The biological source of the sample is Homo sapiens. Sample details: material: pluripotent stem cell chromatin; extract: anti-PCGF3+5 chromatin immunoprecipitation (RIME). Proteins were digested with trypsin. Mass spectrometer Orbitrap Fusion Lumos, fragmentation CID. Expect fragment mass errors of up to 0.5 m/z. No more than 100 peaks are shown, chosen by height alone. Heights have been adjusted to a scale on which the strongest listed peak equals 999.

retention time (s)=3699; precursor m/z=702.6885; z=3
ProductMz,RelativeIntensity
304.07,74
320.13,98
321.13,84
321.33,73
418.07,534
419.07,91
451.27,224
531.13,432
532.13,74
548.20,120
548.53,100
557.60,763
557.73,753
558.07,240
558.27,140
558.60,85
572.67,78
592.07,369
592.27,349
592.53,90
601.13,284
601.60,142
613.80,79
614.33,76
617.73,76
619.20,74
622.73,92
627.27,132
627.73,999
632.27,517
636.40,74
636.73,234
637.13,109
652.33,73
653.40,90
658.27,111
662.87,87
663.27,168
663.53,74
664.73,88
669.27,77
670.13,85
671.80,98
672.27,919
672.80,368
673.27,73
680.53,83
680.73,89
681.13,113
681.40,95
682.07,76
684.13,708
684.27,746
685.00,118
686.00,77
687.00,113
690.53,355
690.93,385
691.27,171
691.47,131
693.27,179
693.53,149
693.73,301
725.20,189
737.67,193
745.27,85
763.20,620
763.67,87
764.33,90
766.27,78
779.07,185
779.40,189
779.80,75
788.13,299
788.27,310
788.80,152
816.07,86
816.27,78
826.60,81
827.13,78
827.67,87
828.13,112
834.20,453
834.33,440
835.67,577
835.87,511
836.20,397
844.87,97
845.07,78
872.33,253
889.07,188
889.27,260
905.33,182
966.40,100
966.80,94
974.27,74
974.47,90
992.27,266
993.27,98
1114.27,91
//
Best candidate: (tmtpro)-EQYFK(glut)SAAMTLNER [90%]
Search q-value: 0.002; Protein match: Bcl-2-associated transcription factor 1 (BCLAF1, Q9NYF8); Protein positions: 618-631; Neutral mass: 2105.044 Da
What each peak is: 304.07: y2, 418.07: y3, 531.13: y4, 632.27: y5, 763.20: y6, 834.20: y7, 905.33: y8, 992.27: y9, 617.73: y10++, 691.27: y11++, 725.20: b3, 872.33: b4, 557.60: b5++, 601.13: b6++, 636.73: b7++, 672.27: b8++, 737.67: b9++, 788.27: b10++, 844.87: b11++, 966.40: b13++, 614.33: y5-H2O, 745.27: y6-H2O, 816.27: y7-H2O, 974.27: y9-H2O, 419.07: y3 isotope, 532.13: y4 isotope, 993.27: y9 isotope